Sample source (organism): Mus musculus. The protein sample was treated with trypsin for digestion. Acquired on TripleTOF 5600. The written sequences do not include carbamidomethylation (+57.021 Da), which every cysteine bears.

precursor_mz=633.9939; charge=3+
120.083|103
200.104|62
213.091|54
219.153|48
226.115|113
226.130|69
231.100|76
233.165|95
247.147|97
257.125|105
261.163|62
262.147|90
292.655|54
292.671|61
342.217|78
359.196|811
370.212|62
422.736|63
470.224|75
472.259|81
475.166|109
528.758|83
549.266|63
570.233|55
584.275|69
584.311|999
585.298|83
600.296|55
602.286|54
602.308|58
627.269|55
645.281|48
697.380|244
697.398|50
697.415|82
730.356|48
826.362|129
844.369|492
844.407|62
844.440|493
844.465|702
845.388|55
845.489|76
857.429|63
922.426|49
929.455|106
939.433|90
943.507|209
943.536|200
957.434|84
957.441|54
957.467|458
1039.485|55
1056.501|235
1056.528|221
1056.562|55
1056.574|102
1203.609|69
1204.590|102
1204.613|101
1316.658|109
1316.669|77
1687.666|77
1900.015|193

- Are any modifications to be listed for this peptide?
  No modification to report.

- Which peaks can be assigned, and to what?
  immonium F 120.08 | b2 200.10 | internal VF-CO 219.15 | internal TE 231.10 | internal FL-CO 233.17 | internal VF 247.15 | b3 257.13 | internal FL 261.16 | y5++ 292.66 | a4 342.22 | y3 359.20 | b4 370.21 | y7++ 422.74 | y4-NH3 470.22 | y8++ 472.26 | y5 584.31 | b6 600.30 | y6 697.38 | b8-H2O 826.36 | b8 844.37 | y7 844.47 | b9-H2O 939.43 | y8 943.54 | b9 957.44 | b10-NH3 1039.49 | b10 1056.53 | b11 1203.61 | b11 isotope 1204.61 | b12 1316.67

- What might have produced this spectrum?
  AQGLTEEDIVFLPQPDK (secure)

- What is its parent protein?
  Prostaglandin-H2 D-isomerase (Ptgds, O09114), residues 169 to 185.

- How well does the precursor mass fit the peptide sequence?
  The error is -1.4 ppm relative to the theoretical m/z of 633.9948.

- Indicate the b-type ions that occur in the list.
  b2, b3, b4, b6, b8, b9, b10, b11 and b12.